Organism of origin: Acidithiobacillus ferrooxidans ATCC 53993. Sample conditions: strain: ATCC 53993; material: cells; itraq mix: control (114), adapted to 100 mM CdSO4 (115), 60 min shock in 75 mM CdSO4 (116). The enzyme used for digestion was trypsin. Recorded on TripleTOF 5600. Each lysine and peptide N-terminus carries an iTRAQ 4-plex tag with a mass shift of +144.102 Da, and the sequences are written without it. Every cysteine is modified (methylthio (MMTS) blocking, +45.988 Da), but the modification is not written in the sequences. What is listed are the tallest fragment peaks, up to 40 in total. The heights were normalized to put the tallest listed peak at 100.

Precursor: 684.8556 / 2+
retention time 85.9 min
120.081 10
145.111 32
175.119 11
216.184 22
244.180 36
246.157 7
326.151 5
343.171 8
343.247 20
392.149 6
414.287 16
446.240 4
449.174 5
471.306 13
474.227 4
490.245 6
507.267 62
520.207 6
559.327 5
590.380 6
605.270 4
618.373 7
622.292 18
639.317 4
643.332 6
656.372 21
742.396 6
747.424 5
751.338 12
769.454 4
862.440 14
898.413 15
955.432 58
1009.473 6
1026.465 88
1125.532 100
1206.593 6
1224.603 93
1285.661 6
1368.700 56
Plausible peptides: {"VVAGFEDFNAR": "99%"}
PTMs: only the fixed ones
Elemental formula: C59[13C]3H93N16[15N]O18
Theoretical neutral mass: 1367.6955 Da
Precursor error: +0.8 ppm
Matched intensity: 78%
Cleavages seen: 9 of 10
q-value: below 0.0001
Neutral mass: 1367.697 Da
Stretches of unproven order: F8-N9
Labelled peaks: 120.081 [F immonium], 145.111 [cleaved tag], 175.119 [y1], 216.184 [a1], 244.180 [b1], 246.157 [y2], 343.171 [y3-NH3], 343.247 [b2], 392.149 [FED internal], 414.287 [b3], 471.306 [b4], 490.245 [y4-NH3], 507.267 [y4], 590.380 [a5], 605.270 [y5-NH3], 618.373 [b5], 622.292 [y5], 747.424 [b6], 751.338 [y6], 862.440 [b7], 898.413 [y7], 955.432 [y8], 1026.465 [y9], 1125.532 [y10], 1368.700 [precursor]